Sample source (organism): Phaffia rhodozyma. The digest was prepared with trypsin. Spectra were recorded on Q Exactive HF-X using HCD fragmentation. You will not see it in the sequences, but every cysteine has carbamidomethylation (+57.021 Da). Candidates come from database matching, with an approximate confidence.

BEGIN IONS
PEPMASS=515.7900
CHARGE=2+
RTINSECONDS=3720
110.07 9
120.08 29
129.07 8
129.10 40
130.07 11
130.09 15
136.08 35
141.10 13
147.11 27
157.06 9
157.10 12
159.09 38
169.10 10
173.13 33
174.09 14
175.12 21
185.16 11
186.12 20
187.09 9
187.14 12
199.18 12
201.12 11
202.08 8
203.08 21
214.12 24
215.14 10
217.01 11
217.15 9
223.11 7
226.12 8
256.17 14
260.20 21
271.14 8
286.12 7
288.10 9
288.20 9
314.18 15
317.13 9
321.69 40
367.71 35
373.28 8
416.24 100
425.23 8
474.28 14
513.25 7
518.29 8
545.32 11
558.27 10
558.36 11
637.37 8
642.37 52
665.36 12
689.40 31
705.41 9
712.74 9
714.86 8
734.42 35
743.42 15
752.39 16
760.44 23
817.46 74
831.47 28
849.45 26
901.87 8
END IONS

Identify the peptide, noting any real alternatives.
GGVGAMNALIK
Assignment confidence: 0.99

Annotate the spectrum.
129.10 (y1-H2O) | 130.09 (y1-NH3) | 147.11 (y1) | 186.12 (a3) | 214.12 (b3) | 260.20 (y2) | 271.14 (b4) | 317.13 (int(AMN)) | 373.28 (y3) | 558.36 (y5) | 689.40 (y6) | 743.42 (y7-NH3) | 760.44 (y7) | 817.46 (y8)

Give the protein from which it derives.
Replication factor C subunit 1 (A0A0F7SQI4), residues 565 to 575.